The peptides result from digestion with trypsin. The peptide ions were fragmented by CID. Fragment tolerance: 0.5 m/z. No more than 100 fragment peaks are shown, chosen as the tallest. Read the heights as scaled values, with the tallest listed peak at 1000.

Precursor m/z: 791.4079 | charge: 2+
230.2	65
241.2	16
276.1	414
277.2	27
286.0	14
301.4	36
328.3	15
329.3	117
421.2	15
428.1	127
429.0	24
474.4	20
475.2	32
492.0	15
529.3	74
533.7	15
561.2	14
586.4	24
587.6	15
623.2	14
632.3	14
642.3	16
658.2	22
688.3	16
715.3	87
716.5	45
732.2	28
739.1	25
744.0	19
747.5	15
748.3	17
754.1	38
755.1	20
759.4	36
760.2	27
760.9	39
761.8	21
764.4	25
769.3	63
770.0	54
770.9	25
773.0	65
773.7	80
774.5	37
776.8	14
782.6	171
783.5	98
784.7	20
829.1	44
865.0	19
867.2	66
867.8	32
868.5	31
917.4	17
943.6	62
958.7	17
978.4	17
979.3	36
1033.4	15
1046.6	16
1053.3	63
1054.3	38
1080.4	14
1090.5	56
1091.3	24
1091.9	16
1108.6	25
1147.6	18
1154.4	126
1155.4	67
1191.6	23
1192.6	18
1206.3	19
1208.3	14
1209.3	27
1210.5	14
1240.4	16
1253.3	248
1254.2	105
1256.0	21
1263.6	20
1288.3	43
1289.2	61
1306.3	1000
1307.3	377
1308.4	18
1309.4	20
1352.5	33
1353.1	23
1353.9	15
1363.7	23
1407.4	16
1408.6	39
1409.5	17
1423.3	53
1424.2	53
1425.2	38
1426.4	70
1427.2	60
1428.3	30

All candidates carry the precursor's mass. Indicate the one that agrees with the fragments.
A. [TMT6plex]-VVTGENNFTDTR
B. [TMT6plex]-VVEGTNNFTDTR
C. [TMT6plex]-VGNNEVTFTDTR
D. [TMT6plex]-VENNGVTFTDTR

Pick A, [TMT6plex]-VVTGENNFTDTR.

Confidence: confident
Peak labels: 276.1 [y2]; 329.3 [b1]; 428.1 [b2]; 429.0 [b2+i]; 529.3 [b3]; 715.3 [b5]; 867.2 [y7]; 979.3 [y8-NH3]; 1053.3 [y9]; 1054.3 [y9+i]; 1090.5 [b8]; 1091.3 [b8+i]; 1154.4 [y10]; 1155.4 [y10+i]; 1191.6 [b9]; 1192.6 [b9+i]; 1253.3 [y11]; 1254.2 [y11+i]; 1306.3 [b10]; 1307.3 [b10+i]